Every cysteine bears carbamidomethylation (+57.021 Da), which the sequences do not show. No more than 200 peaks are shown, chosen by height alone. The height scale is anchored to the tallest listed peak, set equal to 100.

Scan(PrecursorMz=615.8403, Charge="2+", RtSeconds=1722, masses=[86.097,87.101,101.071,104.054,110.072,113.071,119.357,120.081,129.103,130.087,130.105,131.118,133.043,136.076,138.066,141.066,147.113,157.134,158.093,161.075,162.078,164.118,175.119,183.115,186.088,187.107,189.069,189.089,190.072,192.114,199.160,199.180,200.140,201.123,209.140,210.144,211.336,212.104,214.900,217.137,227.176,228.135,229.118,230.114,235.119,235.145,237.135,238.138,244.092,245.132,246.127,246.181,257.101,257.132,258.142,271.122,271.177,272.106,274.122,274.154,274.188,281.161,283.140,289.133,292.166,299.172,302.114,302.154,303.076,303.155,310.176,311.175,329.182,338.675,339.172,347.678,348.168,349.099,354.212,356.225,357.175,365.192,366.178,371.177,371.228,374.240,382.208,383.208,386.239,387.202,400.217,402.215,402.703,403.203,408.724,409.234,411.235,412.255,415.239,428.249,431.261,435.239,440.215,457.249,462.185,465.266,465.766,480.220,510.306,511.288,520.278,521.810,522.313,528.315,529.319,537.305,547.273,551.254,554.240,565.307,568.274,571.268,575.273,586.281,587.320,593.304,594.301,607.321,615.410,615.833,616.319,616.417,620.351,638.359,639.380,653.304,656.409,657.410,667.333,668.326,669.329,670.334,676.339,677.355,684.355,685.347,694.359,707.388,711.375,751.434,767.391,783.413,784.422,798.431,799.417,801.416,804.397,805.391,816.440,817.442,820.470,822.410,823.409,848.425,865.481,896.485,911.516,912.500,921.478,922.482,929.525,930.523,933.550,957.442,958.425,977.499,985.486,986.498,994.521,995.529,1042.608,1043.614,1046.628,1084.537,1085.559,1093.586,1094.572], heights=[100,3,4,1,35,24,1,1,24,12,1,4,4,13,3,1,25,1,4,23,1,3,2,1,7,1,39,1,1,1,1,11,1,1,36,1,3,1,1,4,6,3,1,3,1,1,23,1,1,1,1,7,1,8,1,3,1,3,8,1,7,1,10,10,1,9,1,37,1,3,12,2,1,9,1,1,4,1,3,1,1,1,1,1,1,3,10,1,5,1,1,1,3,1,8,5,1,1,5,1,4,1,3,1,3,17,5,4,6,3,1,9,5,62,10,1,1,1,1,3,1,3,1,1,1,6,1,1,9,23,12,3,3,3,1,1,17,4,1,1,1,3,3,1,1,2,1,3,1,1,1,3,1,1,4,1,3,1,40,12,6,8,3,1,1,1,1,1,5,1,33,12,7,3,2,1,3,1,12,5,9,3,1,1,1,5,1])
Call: GMILCKPGQVK
Confidence: almost certain
Molecular formula: C53H95N15O14S2
Calculated monoisotopic mass: 1229.6624 Da
Precursor mass error: +2.9 ppm
Matched intensity: 59%
Bonds covered: 9 of 10
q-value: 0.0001
Precursor neutral mass: 1229.666 Da
Order not fixed by the main ion series: G1-M2
Ion assignments: 147.113 y1 | 246.181 y2 | 374.240 y3 | 431.261 y4 | 528.315 y5 | 656.409 y6 | 816.440 y7 | 408.724 y7^2+ | 929.525 y8 | 465.266 y8^2+ | 1042.608 y9 | 521.810 y9^2+ | 189.069 b2 | 302.154 b3 | 415.239 b4 | 575.273 b5 | 129.103 y1-H2O | 130.087 y1-NH3 | 511.288 y5-NH3 | 639.380 y6-NH3 | 799.417 y7-NH3 | 912.500 y8-NH3 | 685.347 b6-H2O | 161.075 a2 | 547.273 a5 | 607.321 precursor-NH3^2+ | 158.093 internal-GQ-CO | 186.088 internal-GQ | 199.180 internal-IL-CO | 200.140 internal-QV-CO | 217.137 internal-MI-CO | 227.176 internal-IL | 228.135 internal-QV | 245.132 internal-MI | 246.127 internal-LC-CO | 274.122 internal-LC | 283.140 internal-PGQ | 289.133 internal-CK | 382.208 internal-PGQV | 402.215 internal-LCK | 411.235 internal-KPGQ | 86.097 imm(L/I) | 101.071 imm(Q) | 104.054 imm(M) | 133.043 imm(C(cam)) | 87.101 imm(L/I) isotope | 130.105 y1-H2O isotope | 162.078 a2 isotope | 190.072 b2 isotope | 303.155 b3 isotope | 383.208 internal-PGQV isotope | 465.766 y8^2+ isotope | 522.313 y9^2+ isotope | 529.319 y5 isotope | 657.410 y6 isotope | 817.442 y7 isotope | 930.523 y8 isotope | 1043.614 y9 isotope

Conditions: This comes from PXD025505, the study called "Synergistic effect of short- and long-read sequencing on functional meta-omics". Recorded for this sample: organism: human gut metagenome; material: feces; clinical group: healthy; extract: protein fraction from sequential DNA/RNA/protein extraction, in-gel tryptic digest. The peptides come from proteins digested with trypsin. The experiment used Q Exactive HF as its mass spectrometer.